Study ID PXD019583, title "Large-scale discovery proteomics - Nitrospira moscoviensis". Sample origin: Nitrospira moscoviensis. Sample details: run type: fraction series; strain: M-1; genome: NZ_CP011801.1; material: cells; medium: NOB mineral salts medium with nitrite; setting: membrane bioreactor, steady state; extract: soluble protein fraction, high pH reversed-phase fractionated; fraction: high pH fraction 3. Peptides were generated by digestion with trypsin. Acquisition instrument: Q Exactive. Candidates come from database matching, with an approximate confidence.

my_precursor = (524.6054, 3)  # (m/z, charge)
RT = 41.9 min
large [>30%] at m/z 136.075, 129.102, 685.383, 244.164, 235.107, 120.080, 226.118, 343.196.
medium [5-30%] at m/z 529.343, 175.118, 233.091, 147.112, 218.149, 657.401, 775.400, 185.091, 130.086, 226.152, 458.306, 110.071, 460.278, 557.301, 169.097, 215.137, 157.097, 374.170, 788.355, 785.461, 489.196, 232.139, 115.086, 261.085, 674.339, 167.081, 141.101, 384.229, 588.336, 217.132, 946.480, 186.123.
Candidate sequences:
- GKPFEDGGVPQIEAK [secure]
Modifications: none
Calculated monoisotopic mass: 1570.7991 Da
Mass error: -3.0 ppm
Intensity explained: 38%
Measured neutral mass: 1570.794 Da
Residues the ladder does not order: G1-K2, P3-G8, I12-E13
Fragment ions: 120.08 imm. F, 129.10 y1-H2O, 130.09 y1-NH3, 147.11 y1, 169.10 b2-NH3, 186.12 b2, 218.15 y2, 343.20 y6²⁺, 374.17 PFE internal, 460.28 y4, 489.20 PFED internal, 588.34 y5, 685.38 y6, 788.36 b8
Probably co-isolated: DFQQAALVR (2+), giving 175.12 y1, 458.31 y4, 529.34 y5, 657.40 y6, 785.46 y7